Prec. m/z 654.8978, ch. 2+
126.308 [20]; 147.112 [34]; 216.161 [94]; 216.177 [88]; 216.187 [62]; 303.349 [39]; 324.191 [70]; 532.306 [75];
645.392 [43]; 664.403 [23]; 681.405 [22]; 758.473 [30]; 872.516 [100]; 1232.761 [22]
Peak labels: 147.112 (y1 +K), 532.306 (y5), 645.392 (y6 +L), 758.473 (y7 +L), 872.516 (y8 +N), 324.191 (b3 +(pyro)-QVL), 664.403 (b6 +INL)
Call: (pyro)-QVLINLLSNAIK 0.35; (pyro)-QVLLNLLSNAIK 0.30; (pyro)-QVILNILSNAIK 0.30
The I/L forms fit the peaks equally well.
Precursor neutral mass: 1307.781 Da

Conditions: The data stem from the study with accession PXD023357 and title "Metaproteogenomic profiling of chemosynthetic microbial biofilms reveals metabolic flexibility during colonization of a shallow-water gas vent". Recorded for this sample: organism: microbial mat metagenome (Epsilon- and Gammaproteobacteria); material: filamentous microbial biofilm; setting: shallow-water marine gas vent, about 3 m depth; extract: total protein, Laemmli buffer and urea, in-gel trypsin digest; method: label-free nanoLC-MS/MS, C18, Q Exactive HF, data-dependent acquisition. Digest: trypsin.